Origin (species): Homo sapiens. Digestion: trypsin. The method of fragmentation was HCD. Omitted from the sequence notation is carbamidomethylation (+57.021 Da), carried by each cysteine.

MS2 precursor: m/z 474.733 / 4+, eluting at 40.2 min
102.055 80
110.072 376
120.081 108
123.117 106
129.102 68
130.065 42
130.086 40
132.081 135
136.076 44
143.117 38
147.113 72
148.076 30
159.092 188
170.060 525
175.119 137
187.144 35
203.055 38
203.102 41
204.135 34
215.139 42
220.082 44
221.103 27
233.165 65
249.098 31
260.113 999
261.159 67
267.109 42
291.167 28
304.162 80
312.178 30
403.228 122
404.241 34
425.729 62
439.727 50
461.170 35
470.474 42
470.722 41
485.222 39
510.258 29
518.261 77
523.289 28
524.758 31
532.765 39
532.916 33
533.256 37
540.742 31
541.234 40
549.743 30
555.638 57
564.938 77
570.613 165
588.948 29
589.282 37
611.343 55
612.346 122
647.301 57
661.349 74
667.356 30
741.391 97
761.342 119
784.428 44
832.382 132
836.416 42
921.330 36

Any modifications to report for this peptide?
No, none.

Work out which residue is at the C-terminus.
Arginine (R).

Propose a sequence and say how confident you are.
1. WLRNIDEHANEDVER (prob. 90%)

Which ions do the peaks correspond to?
175.12 y1, 304.16 y2, 403.23 y3, 518.26 y4, 647.30 y5, 761.34 y6, 832.38 y7, 485.22 y8^2, 549.74 y9^2, 532.92 y13^3, 570.61 y14^3, 532.77 b8^2, 540.74 y9-18^2, 541.23 y9-17^2, 470.47 p-17^4, 102.06 imm. E, 110.07 imm. H, 159.09 imm. W, 470.72 p-17^4 isotope